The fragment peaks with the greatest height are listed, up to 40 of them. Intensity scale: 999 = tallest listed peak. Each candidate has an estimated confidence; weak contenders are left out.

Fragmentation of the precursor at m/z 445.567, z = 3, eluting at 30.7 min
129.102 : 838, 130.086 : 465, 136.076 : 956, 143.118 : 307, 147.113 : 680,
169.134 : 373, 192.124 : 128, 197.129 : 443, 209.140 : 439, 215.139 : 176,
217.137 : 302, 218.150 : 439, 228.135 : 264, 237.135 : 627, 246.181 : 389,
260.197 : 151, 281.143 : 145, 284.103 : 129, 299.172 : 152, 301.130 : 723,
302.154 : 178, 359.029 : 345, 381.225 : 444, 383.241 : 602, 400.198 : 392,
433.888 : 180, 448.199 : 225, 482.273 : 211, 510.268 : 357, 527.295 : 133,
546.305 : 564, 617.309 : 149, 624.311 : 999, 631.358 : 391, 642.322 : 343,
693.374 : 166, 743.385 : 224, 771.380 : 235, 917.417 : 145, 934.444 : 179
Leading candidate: ELRENFYHVK, firm
PTMs: none
Calculated monoisotopic mass: 1333.6779 Da
Share of listed intensity explained: 68%
Backbone bonds with an ion: 5 of 9
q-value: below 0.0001
Protein: Xanthine dehydrogenase accessory protein (SMUL_2094, A0AA86AMZ2)
Neutral mass: 1333.679 Da
Order taken from the database: E1-N5
Fragment matches: 129.10 -> y1-H2O, 130.09 -> y1-NH3, 136.08 -> imm Y, 147.11 -> y1, 192.12 -> y3++, 209.14 -> internal HV-CO, 215.14 -> a2, 237.14 -> internal HV, 246.18 -> y2, 301.13 -> internal YH, 381.23 -> b3-H2O, 383.24 -> y3, 400.20 -> internal YHV, 448.20 -> internal FYH, 510.27 -> b4-H2O, 546.31 -> y4, 624.31 -> b5-H2O, 642.32 -> b5, 693.37 -> y5, 771.38 -> b6-H2O, 934.44 -> b7-H2O

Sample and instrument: The study covers Sulfurospirillum multivorans and Sulfurospirillum cavolei NBRC 109482. Proteolysis was carried out with trypsin. Mass spectrometer Orbitrap Fusion, fragmentation HCD.